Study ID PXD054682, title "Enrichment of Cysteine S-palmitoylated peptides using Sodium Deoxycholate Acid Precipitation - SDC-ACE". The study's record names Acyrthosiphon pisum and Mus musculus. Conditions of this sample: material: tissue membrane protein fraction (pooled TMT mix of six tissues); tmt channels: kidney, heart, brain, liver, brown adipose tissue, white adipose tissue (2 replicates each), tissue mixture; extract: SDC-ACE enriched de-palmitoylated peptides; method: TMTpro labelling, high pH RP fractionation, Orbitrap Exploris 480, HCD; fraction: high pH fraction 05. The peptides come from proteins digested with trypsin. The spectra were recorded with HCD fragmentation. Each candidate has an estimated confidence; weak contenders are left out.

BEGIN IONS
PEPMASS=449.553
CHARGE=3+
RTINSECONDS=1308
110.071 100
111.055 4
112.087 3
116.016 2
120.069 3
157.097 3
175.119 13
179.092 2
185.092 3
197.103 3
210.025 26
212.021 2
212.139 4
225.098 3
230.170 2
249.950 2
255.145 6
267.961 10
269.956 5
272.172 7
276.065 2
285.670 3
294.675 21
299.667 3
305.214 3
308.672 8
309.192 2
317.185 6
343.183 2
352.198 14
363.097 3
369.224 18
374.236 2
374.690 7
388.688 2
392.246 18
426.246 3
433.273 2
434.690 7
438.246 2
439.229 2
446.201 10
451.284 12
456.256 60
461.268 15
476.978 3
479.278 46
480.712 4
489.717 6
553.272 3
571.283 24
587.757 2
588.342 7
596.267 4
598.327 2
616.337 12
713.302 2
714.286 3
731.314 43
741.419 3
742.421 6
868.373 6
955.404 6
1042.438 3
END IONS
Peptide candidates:
1. (+304.21)-SSHC(+57.02)DSPPR, almost certain, 99%
Calculated monoisotopic mass: 1345.6369 Da
Matched intensity: 79%
From protein: BCL2/adenovirus E1B 19 kDa protein-interacting protein 3 (Bnip3, O55003)
Observed mass: 1345.637 Da
Marked peaks:
  175.119 y1
  272.172 y2
  369.224 y3
  456.256 y4
  571.283 y5
  731.314 y6
  868.373 y7
  434.690 y7 2+
  955.404 y8
  392.246 b1
  479.278 b2
  616.337 b3
  308.672 b3 2+
  388.688 b4 2+
  446.201 b5 2+
  489.717 b6 2+
  255.145 y2-NH3
  352.198 y3-NH3
  438.246 y4-H2O
  439.229 y4-NH3
  553.272 y5-H2O
  713.302 y6-H2O
  714.286 y6-NH3
  461.268 b2-H2O
  598.327 b3-H2O
  299.667 b3-H2O 2+
  480.712 b6-H2O 2+
  451.284 a2
  588.342 a3
  157.097 int(SP-CO)
  185.092 int(SP)
  197.103 int(SH-CO)
  225.098 int(SH)
  276.065 int(C(+57.02)D)
  363.097 int(C(+57.02)DS)
  110.071 immonium H
  112.087 immonium R-NH3
  305.214 tag ion